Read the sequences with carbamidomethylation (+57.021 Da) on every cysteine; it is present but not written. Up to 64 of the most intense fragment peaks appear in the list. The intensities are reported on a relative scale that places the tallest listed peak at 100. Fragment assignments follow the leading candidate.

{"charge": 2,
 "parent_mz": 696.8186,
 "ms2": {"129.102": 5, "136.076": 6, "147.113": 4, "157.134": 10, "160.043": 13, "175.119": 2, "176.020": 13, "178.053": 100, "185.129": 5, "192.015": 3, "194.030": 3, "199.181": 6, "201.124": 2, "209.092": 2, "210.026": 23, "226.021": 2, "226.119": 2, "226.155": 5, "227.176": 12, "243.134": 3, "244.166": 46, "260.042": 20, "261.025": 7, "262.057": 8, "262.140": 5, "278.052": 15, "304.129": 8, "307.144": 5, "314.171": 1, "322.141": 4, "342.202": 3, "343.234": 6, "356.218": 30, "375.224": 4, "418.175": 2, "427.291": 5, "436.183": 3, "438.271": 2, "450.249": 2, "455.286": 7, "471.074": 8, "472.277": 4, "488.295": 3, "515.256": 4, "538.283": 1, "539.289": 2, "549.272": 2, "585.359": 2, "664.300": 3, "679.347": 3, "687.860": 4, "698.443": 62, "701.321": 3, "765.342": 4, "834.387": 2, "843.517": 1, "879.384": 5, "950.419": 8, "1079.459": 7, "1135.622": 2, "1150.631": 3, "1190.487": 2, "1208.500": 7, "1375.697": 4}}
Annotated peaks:
mz,ion
129.102,y1-H2O
147.113,y1
157.134,a2
185.129,b2
307.144,y2
314.171,b3
418.175,y3-H2O
436.183,y3
549.272,y4
664.300,y5
765.342,y6
879.384,y7
950.419,y8
1079.459,y9
1190.487,y10-H2O
1208.500,y10
Proposed peptide: ALEEANTDLECK, 0.90
PTMs: only the fixed ones; Formula: C56H93N15O24S; Calculated mass: 1391.6239 Da; Cleavages seen: 10 of 11; Protein match: Keratin, type I cytoskeletal 24 (Krt24, A1L317); Location: 161-172; Species: Mus musculus; Measured neutral mass: 1391.623 Da

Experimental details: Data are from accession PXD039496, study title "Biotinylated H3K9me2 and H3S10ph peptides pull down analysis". Taxon: Mus musculus. Sample conditions: strain: EGFP-SSC cell line; material: spermatogonial stem cell lysate; time: 48 h differentiation co-culture; extract: biotin-streptavidin peptide pull-down, on-bead digest. Protein digestion was performed with trypsin. Analysis was carried out on Orbitrap Fusion Lumos. These are deconvoluted peaks, so an ion of higher charge, the precursor included, can appear at its 1+ m/z.